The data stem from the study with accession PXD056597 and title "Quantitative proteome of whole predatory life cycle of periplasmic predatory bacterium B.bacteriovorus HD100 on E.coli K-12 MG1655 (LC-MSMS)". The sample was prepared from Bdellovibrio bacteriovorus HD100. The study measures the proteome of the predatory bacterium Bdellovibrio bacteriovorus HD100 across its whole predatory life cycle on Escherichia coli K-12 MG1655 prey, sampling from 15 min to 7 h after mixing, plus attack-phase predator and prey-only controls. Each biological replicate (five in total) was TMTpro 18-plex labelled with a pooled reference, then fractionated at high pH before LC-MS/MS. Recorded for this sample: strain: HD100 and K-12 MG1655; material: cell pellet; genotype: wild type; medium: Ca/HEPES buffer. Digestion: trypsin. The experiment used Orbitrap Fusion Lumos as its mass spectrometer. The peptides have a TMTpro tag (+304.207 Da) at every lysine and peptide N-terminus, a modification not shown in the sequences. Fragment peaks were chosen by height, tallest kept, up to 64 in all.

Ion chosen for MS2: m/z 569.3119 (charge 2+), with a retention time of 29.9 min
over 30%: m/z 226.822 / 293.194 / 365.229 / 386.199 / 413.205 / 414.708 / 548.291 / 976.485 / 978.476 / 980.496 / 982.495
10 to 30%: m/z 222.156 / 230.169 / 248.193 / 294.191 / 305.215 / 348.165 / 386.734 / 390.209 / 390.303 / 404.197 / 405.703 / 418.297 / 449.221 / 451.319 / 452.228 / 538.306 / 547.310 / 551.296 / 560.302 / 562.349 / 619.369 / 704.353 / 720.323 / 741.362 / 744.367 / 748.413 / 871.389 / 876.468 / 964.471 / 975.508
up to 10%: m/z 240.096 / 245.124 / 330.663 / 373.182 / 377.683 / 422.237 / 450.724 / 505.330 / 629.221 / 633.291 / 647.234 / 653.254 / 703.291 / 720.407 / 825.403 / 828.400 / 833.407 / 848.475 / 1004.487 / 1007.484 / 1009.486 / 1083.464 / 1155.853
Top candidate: LSGGEQSR
Confidence: highly likely
Elemental formula: C40[13C]7H81N13[15N]2O17
Calculated monoisotopic mass: 1136.6110 Da
Matched intensity: 17%
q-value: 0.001
Fragment matches: [(390.209, "y3+"), (633.291, "y6+"), (720.323, "y7+"), (418.297, "b1+"), (505.330, "b2+"), (562.349, "b3+"), (619.369, "b4+"), (748.413, "b5+"), (876.468, "b6+"), (245.124, "y2-NH3+"), (373.182, "y3-NH3+"), (703.291, "y7-NH3+"), (390.303, "a1+"), (848.475, "a6+"), (560.302, "prec-H2O++"), (305.215, "intact tag")]